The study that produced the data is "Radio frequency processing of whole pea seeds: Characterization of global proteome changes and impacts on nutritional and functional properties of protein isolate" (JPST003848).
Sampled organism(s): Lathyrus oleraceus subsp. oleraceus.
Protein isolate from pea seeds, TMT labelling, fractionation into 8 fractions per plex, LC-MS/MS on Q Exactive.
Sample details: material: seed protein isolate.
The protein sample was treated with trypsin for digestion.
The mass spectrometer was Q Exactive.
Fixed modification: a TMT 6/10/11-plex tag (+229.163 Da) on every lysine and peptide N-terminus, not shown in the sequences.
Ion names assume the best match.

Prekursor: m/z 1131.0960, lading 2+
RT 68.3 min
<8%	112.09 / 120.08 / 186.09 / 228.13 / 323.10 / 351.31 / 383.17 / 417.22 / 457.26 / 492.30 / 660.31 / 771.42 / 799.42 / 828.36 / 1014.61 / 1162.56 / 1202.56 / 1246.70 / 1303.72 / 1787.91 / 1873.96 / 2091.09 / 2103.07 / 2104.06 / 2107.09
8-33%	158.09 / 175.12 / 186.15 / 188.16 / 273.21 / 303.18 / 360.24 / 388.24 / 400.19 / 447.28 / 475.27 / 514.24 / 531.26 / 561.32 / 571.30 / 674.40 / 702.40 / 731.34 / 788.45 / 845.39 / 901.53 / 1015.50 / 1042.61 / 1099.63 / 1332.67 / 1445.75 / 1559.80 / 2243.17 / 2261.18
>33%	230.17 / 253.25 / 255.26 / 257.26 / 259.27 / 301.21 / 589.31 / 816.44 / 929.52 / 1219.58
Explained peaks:
175.12 y1 +R
303.18 y2 +Q
417.22 y3 +N
531.26 y4 +N
660.31 y5 +E
731.34 y6 +A
845.39 y7 +N
1015.50 y9 +GI
1162.56 y10 +F
1219.58 y11 +G
1332.67 y12 +L
1445.75 y13 +L
1559.80 y14 +N
1873.96 y17 +SNL
301.21 b1 +A
388.24 b2 +S
475.27 b3 +S
589.31 b4 +N
702.40 b5 +L
816.44 b6 +N
929.52 b7 +L
1042.61 b8 +L
1099.63 b9 +G
1246.70 b10 +F
1303.72 b11 +G
158.09 y1-NH3
400.19 y3-NH3
514.24 y4-NH3
828.36 y7-NH3
1202.56 y11-NH3
457.26 b3-H2O
571.30 b4-H2O
799.42 b6-NH3
273.21 a1
360.24 a2
447.28 a3
561.32 a4
674.40 a5
788.45 a6
901.53 a7
1014.61 a8
2261.18 prec
186.09 int NA
228.13 int NL
112.09 R-NH3 immonium
120.08 F immonium
230.17 cleaved tag
Proposed sequence: ASSNLNLLGFGINAENNQR
Conf.: 99%
Next best: -
Error: +0.5 ppm
Explained intensity: 66%
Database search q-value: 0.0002
Residues whose order the peaks leave open: none